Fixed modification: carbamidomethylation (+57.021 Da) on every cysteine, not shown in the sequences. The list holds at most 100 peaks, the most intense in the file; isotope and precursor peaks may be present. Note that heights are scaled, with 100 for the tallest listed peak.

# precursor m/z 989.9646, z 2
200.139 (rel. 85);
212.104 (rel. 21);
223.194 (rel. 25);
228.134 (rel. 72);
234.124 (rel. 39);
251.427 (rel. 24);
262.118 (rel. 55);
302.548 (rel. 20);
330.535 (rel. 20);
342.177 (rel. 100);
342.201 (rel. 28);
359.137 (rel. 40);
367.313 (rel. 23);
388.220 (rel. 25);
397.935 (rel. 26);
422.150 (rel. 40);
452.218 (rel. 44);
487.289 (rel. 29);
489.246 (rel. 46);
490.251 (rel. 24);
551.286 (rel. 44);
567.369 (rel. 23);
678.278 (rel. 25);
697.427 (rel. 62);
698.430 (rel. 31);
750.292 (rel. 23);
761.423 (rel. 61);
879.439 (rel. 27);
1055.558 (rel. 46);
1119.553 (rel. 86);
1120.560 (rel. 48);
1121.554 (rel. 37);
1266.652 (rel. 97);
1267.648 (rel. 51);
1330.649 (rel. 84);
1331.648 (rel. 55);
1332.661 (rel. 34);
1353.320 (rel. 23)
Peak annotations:
| m/z | ion |
|---|---|
| 452.218 | y4 |
| 551.286 | y5 +V |
| 761.423 | y7 +PI |
| 1119.553 | y10 +PCT |
| 1330.649 | y12 +PN |
| 228.134 | b2 +NI |
| 342.177 | b3 +N |
| 489.246 | b4 +F |
| 388.220 | y4-CH4SO |
| 487.289 | y5-CH4SO |
| 697.427 | y7-CH4SO |
| 1055.558 | y10-CH4SO |
| 1266.652 | y12-CH4SO |
| 200.139 | a2 |
| 212.104 | internal-PN |
| 234.124 | internal-NF-CO |
| 262.118 | internal-NF |
| 359.137 | internal-PCT |
| 422.150 | internal-NFC |
| 490.251 | b4 iso1 |
| 698.430 | y7-CH4SO iso1 |
| 1120.560 | y10 iso1 |
| 1121.554 | y10 iso2 |
| 1267.648 | y12-CH4SO iso1 |
| 1331.648 | y12 iso1 |
| 1332.661 | y12 iso2 |
Candidate: NINFCPNPCTPIVGTM[+15.9949]K
Confidence in the match: secure
PTMs: oxidation on M16; Elemental formula: C84H135N23O26S3; Share of listed intensity explained: 83%; Cleavages seen: 8 of 16; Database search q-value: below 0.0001; Protein: Two component regulator three Y domain protein (Fjoh_0602, A5FMD2); Protein positions: 1170-1186; Neutral mass: 1977.915 Da; Order not shown by the fragments: N1-I2, P6-N7, P8-T10, P11-I12, G14-K17

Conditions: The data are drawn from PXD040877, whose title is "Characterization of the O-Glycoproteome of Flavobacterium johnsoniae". The sample material stems from Flavobacterium johnsoniae UW101. The sample: strain: UW101; extract: SDS-PAGE gel bands, trypsin digest. The digest was prepared with trypsin. The instrument in this experiment was Orbitrap Fusion Lumos.